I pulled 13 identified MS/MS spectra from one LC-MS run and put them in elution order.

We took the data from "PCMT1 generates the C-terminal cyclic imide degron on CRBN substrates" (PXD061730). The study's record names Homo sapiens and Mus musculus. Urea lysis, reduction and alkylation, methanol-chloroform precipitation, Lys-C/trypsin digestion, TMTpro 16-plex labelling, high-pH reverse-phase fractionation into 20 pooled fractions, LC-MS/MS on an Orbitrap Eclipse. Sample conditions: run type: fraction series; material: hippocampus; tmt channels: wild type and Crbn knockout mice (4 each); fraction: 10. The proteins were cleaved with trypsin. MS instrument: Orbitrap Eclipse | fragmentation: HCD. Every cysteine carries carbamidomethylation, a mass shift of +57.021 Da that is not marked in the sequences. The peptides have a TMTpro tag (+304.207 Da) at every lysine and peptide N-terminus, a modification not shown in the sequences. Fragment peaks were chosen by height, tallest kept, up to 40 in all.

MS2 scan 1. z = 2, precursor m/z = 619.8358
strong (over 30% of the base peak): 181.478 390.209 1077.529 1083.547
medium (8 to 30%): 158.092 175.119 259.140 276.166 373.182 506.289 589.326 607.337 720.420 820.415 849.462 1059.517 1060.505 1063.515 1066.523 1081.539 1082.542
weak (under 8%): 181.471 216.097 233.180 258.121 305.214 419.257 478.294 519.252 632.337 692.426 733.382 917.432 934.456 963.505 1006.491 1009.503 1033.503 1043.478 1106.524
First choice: NSTIENTR (0.99)
Theoretical neutral mass: 1237.6587 Da | Precursor mass error: -1.3 ppm | Bond coverage: 7 of 7
Fragment assignments:
y3	390.209
y1	175.119
b3	607.337
b5	849.462
y3-NH3	373.182
b4	720.420
y7	820.415
y1-NH3	158.092
y2	276.166
y2-NH3	259.140
b3-H2O	589.326
b2	506.289
b6	963.505
b1	419.257
y4	519.252
y6	733.382
y5	632.337
cleaved tag	305.214
a4	692.426
a2	478.294

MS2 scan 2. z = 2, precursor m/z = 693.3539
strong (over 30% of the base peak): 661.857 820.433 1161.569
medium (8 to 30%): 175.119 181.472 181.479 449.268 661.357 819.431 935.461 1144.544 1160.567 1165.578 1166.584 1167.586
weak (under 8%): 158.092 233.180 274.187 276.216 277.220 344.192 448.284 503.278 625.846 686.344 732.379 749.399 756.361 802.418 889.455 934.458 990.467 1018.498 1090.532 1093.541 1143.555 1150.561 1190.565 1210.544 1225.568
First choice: M[+15.9949]DASASAASVR (0.90)
Theoretical neutral mass: 1384.6941 Da | Precursor mass error: -0.6 ppm | Bond coverage: 5 of 10 | Source protein: Aflatoxin B1 aldehyde reductase member 2 (Akr7a2, Q8CG76) | Position in protein: 59-69
Fragment assignments:
y9	819.431
y1	175.119
y7	661.357
b2-CH4SO	503.278
y3-NH3	344.192
b5-CH4SO	732.379
y10	934.458
y1-NH3	158.092
y2	274.187

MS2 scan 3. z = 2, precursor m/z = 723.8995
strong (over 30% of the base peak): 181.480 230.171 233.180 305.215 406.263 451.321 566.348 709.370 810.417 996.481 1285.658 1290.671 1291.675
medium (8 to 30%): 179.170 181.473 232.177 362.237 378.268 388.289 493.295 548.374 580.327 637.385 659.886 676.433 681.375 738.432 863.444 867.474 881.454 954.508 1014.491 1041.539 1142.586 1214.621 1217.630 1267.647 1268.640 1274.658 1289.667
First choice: TSSETADK (0.99)
Theoretical neutral mass: 1445.7859 Da | Precursor mass error: -1.0 ppm | Bond coverage: 7 of 7 | Source protein: Calpain-7 (Capn7, Q9R1S8) | Position in protein: 123-130
Fragment assignments:
y1	451.321
b7	996.481
cleaved tag	305.215
b4	709.370
b1	406.263
b5	810.417
y2	566.348
y3	637.385
y7	1041.539
y4	738.432
b6	881.454
a4	681.375
b3	580.327
b2	493.295
a1	378.268
y6	954.508
b6-H2O	863.444
y5	867.474

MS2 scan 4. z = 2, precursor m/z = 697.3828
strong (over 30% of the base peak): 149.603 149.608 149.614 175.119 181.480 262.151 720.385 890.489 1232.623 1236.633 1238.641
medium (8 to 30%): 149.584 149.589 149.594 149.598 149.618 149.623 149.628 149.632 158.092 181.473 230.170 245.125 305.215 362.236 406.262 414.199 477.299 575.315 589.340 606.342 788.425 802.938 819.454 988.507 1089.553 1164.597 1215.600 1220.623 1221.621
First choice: TAENVAIESR (0.99)
Theoretical neutral mass: 1392.7533 Da | Precursor mass error: -1.6 ppm | Bond coverage: 8 of 9 | Source protein: SH3 and multiple ankyrin repeat domains protein 2 (Shank2, Q80Z38) | Position in protein: 409-418
Fragment assignments:
y2	262.151
b4	720.385
y1	175.119
b6	890.489
y7	788.425
b5	819.454
y9	988.507
b1	406.262
y5	575.315
b3	606.342
b2	477.299
cleaved tag	305.215
y1-NH3	158.092
y2-NH3	245.125
internal AENV	414.199

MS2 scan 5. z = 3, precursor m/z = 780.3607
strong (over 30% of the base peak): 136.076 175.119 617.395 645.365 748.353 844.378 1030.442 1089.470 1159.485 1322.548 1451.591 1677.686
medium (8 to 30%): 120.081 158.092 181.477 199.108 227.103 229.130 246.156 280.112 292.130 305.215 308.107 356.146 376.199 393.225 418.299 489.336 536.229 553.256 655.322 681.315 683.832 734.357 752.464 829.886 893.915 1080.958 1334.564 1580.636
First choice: SGGRPEEYEGEYQCFAR (0.99)
Theoretical neutral mass: 2338.0609 Da | Precursor mass error: -0.3 ppm | Bond coverage: 13 of 16
Fragment assignments:
y13	1677.686
y8	1030.442
b11++	748.353
y1	175.119
y10	1322.548
y6	844.378
immonium Y	136.076
b4-NH3	645.365
y11	1451.591
y9	1159.485
internal PEE	356.146
internal PE	227.103
immonium F	120.081
internal CF-CO	280.112
b12++	829.886
y2-NH3	229.130
b13++	893.915
internal YQ	292.130
y1-NH3	158.092
y4	553.256
y5	681.315
b9++	655.322
y4-NH3	536.229
b10++	683.832
internal PE-CO	199.108
y2	246.156
y3	393.225
cleaved tag	305.215
y3-NH3	376.199
internal CF	308.107
y12	1580.636

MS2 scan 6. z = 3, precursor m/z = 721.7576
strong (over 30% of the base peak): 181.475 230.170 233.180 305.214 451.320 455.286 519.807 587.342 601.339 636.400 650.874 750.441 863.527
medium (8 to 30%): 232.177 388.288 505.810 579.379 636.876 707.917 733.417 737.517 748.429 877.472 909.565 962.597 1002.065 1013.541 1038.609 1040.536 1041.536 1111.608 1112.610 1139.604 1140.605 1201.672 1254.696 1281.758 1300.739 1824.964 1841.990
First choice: KGDEYVINGQK (0.99)
Theoretical neutral mass: 2162.2517 Da | Precursor mass error: -0.3 ppm | Bond coverage: 9 of 10 | Source protein: Medium-chain specific acyl-CoA dehydrogenase, mitochondrial (Acadm, P45952) | Position in protein: 179-189
Fragment assignments:
b5++	601.339
y1	451.320
b4++	519.807
y3	636.400
y4	750.441
b6++	650.874
cleaved tag	305.214
b3++	455.286
y5	863.527
b5	1201.672
b3	909.565
b4	1038.609
b6	1300.739
b1	737.517
y4-NH3	733.417
y6	962.597
y2	579.379
y8	1254.696

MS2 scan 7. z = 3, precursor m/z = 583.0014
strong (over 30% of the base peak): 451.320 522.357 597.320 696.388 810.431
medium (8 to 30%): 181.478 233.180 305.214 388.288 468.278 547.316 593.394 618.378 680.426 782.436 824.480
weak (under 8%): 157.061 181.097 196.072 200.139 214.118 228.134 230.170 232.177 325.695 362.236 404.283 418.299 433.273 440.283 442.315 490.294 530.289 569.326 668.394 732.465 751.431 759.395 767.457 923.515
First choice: YEVNIGSSAAK (0.99)
Theoretical neutral mass: 1745.9809 Da | Precursor mass error: +0.8 ppm | Bond coverage: 10 of 10
Fragment assignments:
b4	810.431
b2	597.320
y1	451.320
y2	522.357
b3	696.388
b1	468.278
cleaved tag	305.214
y3	593.394
a4	782.436
y4	680.426
y6	824.480
internal VN	214.118
a3	668.394
a2	569.326
a1	440.283
y5	767.457
internal NI-CO	200.139
b5	923.515
internal NI	228.134

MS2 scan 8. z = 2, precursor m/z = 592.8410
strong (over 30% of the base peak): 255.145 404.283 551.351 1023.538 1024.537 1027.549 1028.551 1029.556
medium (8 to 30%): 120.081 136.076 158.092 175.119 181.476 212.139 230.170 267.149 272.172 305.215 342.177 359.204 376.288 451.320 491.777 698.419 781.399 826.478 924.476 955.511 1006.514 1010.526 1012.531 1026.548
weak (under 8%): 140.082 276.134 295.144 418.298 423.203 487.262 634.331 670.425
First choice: VFFQSPR (0.99)
Theoretical neutral mass: 1183.6674 Da | Precursor mass error: +0.0 ppm | Bond coverage: 6 of 6
Fragment assignments:
y2-NH3	255.145
b2	551.351
b1	404.283
y2	272.172
b3	698.419
y6	781.399
cleaved tag	305.215
immonium F	120.081
a1	376.288
y1	175.119
y3-NH3	342.177
b4	826.478
y3	359.204
y1-NH3	158.092
internal FFQ	423.203
y5	634.331
a3	670.425
y4	487.262

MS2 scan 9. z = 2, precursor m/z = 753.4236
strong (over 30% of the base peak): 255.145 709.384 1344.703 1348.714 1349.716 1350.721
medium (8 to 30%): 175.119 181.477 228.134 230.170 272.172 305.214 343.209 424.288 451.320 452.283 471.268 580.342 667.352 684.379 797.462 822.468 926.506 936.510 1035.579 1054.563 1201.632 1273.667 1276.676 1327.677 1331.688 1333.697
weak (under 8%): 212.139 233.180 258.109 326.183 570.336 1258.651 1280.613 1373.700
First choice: FQELNVQAPR (0.99)
Theoretical neutral mass: 1504.8323 Da | Precursor mass error: +0.3 ppm | Bond coverage: 9 of 9
Fragment assignments:
b3	709.384
y2-NH3	255.145
y7	797.462
b5	936.510
y2	272.172
b1	452.283
y1	175.119
y9	1054.563
cleaved tag	305.214
b4	822.468
a1	424.288
y6-NH3	667.352
y3	343.209
y6	684.379
y4	471.268
b2	580.342
b6	1035.579
y8	926.506
internal LN	228.134
y5	570.336
internal QE	258.109
y3-NH3	326.183

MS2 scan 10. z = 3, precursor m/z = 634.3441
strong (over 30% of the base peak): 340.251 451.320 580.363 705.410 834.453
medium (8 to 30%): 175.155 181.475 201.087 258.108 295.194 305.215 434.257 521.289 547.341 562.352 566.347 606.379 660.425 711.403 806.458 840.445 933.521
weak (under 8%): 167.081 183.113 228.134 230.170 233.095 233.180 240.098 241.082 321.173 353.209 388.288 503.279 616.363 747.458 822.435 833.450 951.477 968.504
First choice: ESIAEVQEMEK (0.99)
Theoretical neutral mass: 1900.0109 Da | Precursor mass error: -0.2 ppm | Bond coverage: 9 of 10
Fragment assignments:
b5	834.453
b4	705.410
y1	451.320
y2	580.363
b2	521.289
y3	711.403
b1	434.257
b6	933.521
y4	840.445
a3	606.379
a5	806.458
cleaved tag	305.215
internal QE	258.108
y2-H2O	562.352
internal AE	201.087
b3-H2O	616.363
internal VQ	228.134
b2-H2O	503.279
y5-NH3	951.477
internal QE-H2O	240.098
y4-H2O	822.435
y5	968.504

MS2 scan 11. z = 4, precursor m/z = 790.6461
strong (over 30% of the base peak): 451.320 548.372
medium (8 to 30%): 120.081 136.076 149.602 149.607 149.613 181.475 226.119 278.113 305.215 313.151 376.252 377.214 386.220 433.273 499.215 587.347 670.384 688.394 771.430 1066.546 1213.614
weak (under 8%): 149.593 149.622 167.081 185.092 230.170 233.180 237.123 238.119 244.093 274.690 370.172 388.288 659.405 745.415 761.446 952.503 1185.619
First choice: AGPGTTYNFPQSPSANEMTNNQPK (0.90)
Theoretical neutral mass: 3158.5588 Da | Precursor mass error: -1.1 ppm | Bond coverage: 9 of 23 | Source protein: Melanoma-associated antigen D1 (Maged1, Q9QYH6) | Position in protein: 155-178
Fragment assignments:
y2	548.372
y1	451.320
immonium Y	136.076
b2	433.273
b8	1066.546
b1	376.252
b6-H2O	771.430
b5	688.394
internal PQ	226.119
b4	587.347
internal PQS	313.151
cleaved tag	305.215
immonium F	120.081
b9	1213.614
internal PSANE	499.215
internal YN	278.113
b5-H2O	670.384
y3-NH3	659.405
b7	952.503
y2++	274.690
internal SP	185.092
a9	1185.619
internal SP-H2O	167.081
internal NE	244.093
internal PSAN	370.172

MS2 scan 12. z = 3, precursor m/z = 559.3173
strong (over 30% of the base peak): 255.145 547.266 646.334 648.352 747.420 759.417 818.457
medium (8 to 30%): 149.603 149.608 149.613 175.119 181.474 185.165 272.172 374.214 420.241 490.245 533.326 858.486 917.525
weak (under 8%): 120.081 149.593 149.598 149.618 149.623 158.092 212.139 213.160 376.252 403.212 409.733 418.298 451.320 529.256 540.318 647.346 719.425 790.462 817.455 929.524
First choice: DLDVAVLVGSMPR (0.99)
Theoretical neutral mass: 1674.9299 Da | Precursor mass error: +0.1 ppm | Bond coverage: 12 of 12 | Source protein: Malate dehydrogenase, cytoplasmic (Mdh1, P14152) | Position in protein: 80-92
Fragment assignments:
b3	648.352
b5	818.457
y5	547.266
y6	646.334
b4	747.420
y2-NH3	255.145
y7	759.417
b6	917.525
b1	420.241
y2	272.172
internal VL-CO	185.165
y8	858.486
y4	490.245
y1	175.119
b2	533.326
internal VL	213.160
a5	790.462
y1-NH3	158.092
y3	403.212
y9	929.524
a4	719.425
y5-H2O	529.256

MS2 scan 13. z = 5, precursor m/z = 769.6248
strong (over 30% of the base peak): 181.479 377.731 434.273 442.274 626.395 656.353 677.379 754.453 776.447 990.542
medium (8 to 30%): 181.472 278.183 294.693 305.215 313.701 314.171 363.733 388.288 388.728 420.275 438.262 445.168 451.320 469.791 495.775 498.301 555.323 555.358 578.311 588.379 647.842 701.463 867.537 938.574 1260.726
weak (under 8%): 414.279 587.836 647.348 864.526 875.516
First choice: EGSVVVDLAAEAGGNFETTKPGELYIHK (0.90)
Theoretical neutral mass: 3843.0876 Da | Precursor mass error: +0.0 ppm | Bond coverage: 10 of 27 | Source protein: NAD(P) transhydrogenase, mitochondrial (NNT, Q13423) | Position in protein: 339-366
Fragment assignments:
b4	677.379
b7	990.542
b5	776.447
y2	588.379
y1	451.320
y8	1260.726
b3	578.311
cleaved tag	305.215
y2++	294.693
y3	701.463
internal VVD	314.171
b6	875.516
y4	864.526